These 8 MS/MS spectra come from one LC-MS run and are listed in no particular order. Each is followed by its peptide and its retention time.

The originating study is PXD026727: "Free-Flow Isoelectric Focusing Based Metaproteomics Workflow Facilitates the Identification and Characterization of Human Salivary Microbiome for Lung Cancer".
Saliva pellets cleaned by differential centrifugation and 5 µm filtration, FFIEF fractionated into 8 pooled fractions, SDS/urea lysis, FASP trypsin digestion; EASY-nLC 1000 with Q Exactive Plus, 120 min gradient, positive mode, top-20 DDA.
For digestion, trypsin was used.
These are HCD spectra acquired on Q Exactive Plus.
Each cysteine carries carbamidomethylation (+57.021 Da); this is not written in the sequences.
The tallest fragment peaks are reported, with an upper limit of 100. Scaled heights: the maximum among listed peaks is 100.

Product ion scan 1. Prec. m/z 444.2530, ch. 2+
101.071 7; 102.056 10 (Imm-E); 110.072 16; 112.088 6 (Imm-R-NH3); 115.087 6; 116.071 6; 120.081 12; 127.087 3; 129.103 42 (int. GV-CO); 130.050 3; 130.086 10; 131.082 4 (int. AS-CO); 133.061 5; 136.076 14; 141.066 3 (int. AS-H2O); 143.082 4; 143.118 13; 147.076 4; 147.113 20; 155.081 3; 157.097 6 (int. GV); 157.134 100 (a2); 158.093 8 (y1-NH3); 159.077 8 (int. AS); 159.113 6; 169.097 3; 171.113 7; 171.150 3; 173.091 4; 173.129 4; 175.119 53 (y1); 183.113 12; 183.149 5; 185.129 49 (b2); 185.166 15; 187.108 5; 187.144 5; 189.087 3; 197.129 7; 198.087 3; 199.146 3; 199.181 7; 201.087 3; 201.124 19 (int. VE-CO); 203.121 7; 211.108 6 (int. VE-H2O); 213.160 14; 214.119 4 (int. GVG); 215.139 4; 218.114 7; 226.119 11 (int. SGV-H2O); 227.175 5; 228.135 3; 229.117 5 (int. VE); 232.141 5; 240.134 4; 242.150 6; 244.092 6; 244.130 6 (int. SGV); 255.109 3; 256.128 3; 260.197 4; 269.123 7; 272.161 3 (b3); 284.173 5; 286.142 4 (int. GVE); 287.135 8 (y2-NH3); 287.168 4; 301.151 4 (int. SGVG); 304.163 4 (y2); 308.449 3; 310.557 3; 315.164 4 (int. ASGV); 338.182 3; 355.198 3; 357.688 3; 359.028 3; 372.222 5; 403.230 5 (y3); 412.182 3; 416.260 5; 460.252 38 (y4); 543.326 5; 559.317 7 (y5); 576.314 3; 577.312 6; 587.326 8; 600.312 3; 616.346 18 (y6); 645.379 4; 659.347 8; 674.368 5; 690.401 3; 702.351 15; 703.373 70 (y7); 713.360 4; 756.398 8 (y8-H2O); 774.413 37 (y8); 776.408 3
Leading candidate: IASGVGVER
Probability: 99%
Elution time: 8.9 minutes

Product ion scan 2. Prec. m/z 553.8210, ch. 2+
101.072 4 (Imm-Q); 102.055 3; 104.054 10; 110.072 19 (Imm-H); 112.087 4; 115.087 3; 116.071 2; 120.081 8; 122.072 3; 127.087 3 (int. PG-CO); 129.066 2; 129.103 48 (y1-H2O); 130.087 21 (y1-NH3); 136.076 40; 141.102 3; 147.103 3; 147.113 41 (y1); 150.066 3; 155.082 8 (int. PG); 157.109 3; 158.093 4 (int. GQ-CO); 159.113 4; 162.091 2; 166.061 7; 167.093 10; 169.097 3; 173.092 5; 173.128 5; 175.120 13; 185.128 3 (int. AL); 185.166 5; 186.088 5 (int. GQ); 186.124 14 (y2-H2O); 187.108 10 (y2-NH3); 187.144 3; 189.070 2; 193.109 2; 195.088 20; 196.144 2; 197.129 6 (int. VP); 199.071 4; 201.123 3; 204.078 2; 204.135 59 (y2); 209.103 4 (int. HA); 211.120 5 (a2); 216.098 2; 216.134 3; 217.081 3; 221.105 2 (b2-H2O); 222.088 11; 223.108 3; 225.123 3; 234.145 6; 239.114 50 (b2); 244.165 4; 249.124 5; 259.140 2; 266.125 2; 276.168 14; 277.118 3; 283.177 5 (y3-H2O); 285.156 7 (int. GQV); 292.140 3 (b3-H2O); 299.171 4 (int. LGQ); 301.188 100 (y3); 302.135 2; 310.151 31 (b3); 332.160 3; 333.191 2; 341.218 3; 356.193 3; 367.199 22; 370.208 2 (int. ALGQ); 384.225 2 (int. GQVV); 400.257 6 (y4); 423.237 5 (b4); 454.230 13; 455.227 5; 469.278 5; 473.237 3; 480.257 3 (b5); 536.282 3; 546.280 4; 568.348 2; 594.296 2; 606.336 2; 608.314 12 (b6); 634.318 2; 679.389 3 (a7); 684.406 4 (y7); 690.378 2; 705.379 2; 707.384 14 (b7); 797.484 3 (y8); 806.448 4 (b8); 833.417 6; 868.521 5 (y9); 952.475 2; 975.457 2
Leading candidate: THALGQVVPGK
Probability: 99%
Elution time: 9.4 minutes

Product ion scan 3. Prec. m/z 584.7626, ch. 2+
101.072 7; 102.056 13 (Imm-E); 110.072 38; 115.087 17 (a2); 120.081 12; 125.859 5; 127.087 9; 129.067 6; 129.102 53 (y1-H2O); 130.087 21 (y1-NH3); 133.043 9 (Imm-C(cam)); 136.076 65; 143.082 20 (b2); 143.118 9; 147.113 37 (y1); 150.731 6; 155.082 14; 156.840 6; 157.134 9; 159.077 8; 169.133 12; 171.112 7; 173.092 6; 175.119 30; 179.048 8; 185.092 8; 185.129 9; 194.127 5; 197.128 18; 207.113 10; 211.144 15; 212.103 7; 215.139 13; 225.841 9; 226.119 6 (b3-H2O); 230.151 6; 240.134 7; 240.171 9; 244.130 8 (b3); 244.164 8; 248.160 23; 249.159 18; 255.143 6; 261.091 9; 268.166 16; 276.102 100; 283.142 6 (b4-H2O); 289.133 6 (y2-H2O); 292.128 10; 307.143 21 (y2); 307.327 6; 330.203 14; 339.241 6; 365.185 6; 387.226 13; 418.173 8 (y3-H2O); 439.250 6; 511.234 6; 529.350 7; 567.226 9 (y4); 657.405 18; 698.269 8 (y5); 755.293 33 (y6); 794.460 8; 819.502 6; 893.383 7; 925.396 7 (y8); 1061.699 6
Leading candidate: AATGLGMMECK
Probability: 99%
Elution time: 21.4 minutes

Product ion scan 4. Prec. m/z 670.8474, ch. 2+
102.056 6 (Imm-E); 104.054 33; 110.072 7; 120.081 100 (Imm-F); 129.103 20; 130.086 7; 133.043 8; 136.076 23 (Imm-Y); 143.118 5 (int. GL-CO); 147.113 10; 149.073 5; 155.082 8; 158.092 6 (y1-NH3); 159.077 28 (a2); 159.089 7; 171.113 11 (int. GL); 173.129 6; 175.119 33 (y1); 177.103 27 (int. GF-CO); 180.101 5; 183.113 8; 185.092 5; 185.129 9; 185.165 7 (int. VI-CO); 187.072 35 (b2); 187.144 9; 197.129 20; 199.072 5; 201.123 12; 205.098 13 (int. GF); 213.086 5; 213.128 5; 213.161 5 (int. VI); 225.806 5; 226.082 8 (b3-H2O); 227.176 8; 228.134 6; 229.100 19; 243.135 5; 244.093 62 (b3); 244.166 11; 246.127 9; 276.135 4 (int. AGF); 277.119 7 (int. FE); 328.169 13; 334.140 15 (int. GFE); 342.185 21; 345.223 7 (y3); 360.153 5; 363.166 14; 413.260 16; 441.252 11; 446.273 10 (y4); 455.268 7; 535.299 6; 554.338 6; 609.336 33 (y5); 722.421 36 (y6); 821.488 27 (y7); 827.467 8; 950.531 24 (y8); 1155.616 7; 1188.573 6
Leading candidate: DAGFEVIYTGLR
Probability: 99%
Elution time: 103.8 minutes

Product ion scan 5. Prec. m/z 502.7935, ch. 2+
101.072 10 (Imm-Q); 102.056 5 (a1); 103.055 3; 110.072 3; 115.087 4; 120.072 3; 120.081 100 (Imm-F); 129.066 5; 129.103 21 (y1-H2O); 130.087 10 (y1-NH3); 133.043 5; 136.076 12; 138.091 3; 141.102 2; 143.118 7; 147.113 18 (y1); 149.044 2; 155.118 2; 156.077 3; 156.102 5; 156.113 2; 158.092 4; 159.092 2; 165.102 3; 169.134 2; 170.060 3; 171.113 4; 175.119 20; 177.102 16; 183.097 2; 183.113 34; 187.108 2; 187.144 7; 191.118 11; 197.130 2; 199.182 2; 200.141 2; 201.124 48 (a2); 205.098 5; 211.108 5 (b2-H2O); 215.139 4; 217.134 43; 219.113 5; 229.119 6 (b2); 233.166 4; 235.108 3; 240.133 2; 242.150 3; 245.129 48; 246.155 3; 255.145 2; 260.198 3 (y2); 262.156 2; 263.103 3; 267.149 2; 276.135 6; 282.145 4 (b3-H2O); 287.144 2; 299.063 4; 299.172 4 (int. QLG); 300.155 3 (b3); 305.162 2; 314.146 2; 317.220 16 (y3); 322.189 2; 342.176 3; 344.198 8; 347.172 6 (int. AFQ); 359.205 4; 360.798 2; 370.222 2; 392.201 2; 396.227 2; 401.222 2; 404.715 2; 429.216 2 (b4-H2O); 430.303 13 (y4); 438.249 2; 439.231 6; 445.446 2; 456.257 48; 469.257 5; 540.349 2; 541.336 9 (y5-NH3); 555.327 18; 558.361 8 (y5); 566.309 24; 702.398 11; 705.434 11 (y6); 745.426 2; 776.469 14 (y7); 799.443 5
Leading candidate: EVAFQLGLK
Probability: 99%
Elution time: 68.8 minutes

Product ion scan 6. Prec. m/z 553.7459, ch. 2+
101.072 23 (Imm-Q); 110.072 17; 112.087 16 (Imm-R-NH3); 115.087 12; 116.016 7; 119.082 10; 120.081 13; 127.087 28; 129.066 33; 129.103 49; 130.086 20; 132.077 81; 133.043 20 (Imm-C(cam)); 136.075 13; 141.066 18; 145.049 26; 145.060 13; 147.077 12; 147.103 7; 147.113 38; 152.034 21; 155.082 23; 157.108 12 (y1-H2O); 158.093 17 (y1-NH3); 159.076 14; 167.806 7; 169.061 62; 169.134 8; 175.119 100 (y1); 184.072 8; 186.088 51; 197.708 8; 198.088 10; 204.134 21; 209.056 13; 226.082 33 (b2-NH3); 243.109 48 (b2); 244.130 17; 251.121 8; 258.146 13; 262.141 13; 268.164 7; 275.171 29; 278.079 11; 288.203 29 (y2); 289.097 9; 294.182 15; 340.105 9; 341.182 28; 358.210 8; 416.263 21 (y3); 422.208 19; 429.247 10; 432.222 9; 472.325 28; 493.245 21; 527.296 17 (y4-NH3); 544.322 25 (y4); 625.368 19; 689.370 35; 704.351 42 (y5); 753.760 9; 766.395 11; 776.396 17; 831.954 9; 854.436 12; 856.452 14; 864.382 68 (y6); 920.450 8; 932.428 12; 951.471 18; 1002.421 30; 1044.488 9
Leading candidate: NQCCQQLR
Probability: 99%
Elution time: 6.0 minutes

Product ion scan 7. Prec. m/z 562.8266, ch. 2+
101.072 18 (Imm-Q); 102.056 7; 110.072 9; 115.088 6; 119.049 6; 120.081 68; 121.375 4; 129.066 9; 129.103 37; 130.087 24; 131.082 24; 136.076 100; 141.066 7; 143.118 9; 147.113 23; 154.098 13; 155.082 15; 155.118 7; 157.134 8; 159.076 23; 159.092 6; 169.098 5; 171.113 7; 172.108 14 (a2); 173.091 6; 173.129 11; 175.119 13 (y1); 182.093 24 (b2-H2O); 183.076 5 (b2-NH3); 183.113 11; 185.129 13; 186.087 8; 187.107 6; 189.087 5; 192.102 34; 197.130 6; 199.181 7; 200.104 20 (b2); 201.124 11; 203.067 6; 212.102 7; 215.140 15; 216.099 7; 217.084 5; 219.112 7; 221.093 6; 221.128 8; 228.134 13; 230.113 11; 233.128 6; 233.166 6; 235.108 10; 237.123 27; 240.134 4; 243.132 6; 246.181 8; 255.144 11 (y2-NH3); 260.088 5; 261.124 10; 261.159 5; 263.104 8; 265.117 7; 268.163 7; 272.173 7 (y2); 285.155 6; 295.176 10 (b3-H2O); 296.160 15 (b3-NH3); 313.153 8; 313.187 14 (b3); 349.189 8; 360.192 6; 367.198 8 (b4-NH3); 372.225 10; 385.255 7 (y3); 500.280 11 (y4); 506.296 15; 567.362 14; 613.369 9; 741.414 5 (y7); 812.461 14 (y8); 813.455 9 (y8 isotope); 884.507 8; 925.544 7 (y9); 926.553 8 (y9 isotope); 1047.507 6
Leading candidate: AQLAALGDLPR
Probability: 98%
Elution time: 60.7 minutes

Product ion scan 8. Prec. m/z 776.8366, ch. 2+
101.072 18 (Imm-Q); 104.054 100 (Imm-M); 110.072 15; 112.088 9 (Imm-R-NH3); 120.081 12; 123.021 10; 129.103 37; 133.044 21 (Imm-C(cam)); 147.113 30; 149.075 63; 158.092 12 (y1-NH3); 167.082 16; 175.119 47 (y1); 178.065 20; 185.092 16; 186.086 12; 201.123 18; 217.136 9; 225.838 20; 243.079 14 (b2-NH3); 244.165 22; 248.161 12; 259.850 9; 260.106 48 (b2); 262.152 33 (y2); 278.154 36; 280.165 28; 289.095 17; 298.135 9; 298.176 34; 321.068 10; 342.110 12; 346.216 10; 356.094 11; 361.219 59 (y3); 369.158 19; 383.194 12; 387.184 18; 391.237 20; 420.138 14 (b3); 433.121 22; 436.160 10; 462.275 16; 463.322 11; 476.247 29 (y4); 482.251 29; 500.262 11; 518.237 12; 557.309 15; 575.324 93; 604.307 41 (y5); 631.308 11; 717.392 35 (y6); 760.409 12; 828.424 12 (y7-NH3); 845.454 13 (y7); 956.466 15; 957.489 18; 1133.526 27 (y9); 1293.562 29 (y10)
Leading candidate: MQCCQQLQDVSR
Probability: 99%
Elution time: 12.7 minutes